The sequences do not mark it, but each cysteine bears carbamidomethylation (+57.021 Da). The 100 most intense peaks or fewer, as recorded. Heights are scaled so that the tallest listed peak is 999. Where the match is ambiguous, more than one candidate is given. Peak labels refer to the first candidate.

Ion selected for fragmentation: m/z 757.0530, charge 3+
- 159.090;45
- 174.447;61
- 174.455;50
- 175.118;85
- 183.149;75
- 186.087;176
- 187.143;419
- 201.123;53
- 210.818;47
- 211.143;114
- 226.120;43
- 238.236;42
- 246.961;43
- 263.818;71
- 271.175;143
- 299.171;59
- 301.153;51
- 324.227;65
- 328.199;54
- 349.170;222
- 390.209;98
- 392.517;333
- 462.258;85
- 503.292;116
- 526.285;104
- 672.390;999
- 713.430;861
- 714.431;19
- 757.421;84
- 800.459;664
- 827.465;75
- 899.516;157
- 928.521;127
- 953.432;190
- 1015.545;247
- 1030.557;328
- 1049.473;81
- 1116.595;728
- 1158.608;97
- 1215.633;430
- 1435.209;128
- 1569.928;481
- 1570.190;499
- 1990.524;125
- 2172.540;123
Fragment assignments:
- 175.12: y1
- 390.21: y3
- 503.29: y4
- 713.43: y6
- 800.46: y7
- 928.52: y8
- 1015.55: y9
- 1116.60: y10
- 187.14: a2
- 324.23: internal-PLL
- 714.43: y6 iso1
Likeliest peptide: TLGSSM(+15.99)LFNSVTSQSPLLTNR [0.90]
Chemical formula: C96H161N27O34S; Calculated monoisotopic mass: 2268.1420 Da; Precursor mass error: -2.1 ppm; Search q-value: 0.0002; Observed mass: 2268.137 Da; Order taken from the database: T1-V11, P16-L17, T19-N20
Looks chimeric with: AGGLGQMNIPLLSDK, charge 2, m/z 757.40; its peaks: b3 186.09, b4 299.17, y3 349.17, y4 462.26, y6 672.39, y8 899.52, y9 1030.56, y10 1158.61, y11 1215.63

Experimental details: Organism of origin: Schistosoma mansoni. Experimental condition: material: esophageal fragment of adult worm; time: adult, 45 days after mouse infection. Proteolysis: trypsin. Instrument for these spectra: Q Exactive HF.